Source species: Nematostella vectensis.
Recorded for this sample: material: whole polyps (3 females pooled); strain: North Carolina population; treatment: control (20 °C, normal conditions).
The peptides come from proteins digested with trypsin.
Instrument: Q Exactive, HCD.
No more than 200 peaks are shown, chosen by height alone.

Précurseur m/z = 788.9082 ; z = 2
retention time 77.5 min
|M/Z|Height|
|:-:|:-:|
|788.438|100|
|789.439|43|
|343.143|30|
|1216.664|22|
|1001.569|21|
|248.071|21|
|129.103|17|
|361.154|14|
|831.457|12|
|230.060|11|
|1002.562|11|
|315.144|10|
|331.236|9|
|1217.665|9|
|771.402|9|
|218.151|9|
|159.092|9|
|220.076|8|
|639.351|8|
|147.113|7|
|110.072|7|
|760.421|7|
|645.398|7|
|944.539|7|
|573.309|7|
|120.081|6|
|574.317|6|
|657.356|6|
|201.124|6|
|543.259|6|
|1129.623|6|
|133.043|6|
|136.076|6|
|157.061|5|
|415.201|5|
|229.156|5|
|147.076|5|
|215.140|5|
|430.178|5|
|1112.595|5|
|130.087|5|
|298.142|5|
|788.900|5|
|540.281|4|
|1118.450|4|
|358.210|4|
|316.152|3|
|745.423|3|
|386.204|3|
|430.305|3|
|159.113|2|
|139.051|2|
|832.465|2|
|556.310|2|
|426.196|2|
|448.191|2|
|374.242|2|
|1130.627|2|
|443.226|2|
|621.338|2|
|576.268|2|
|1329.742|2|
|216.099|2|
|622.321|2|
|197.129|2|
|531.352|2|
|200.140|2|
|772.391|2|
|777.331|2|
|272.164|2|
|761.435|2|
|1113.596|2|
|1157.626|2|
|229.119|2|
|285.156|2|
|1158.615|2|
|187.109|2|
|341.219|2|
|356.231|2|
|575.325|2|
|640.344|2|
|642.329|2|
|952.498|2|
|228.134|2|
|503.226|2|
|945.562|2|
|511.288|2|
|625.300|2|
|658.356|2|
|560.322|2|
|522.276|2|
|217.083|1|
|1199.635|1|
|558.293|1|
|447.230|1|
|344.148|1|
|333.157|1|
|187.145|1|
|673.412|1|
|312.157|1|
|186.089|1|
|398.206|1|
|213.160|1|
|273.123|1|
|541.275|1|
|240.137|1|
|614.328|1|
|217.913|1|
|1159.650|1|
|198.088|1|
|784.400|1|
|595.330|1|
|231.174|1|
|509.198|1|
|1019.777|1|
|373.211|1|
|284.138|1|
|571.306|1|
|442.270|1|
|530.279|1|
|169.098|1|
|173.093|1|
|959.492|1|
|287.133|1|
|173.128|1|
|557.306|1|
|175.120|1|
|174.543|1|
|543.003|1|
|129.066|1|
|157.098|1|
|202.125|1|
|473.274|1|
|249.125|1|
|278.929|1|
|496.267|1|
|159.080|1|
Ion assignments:
b3-H2O: 343.143
y12: 1216.664
y10: 1001.569
b2: 248.071
y1-H2O: 129.103
b3: 361.154
y8: 831.457
b2-H2O: 230.060
y3: 331.236
y12 13C: 1217.665
y2: 218.151
a2: 220.076
y1: 147.113
y7: 760.421
y6: 645.398
y9: 944.539
y2-NH3: 201.124
y11: 1129.623
a1: 133.043
b4-H2O: 430.178
y11-NH3: 1112.595
y1-NH3: 130.087
int ISQG: 386.204
y4: 430.305
y8 13C: 832.465
y11-H2O++: 556.310
b4: 448.191
y11 13C: 1130.627
y13: 1329.742
int SQ: 216.099
y5: 531.352
y2-H2O: 200.140
y11-NH3 13C: 1113.596
y12-NH3: 1199.635
b3-H2O 13C: 344.148
a3: 333.157
int QG: 186.089
int VI: 213.160
int SQG: 273.123
int SQ-H2O: 198.088
y2-NH3 13C: 202.125
Top candidate: C(+57.02)SISQGLADNTVIAK [99%]
Elemental formula: C65H113N19O24S
Calculated mass: 1575.7927 Da
Mass error: +5.8 ppm
Intensity explained: 41%
Bonds covered: 13 of 14
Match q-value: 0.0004
Protein's organism: Nematostella vectensis
Peptide ends: one end was not made by the enzyme
Order taken from the database: C1-S2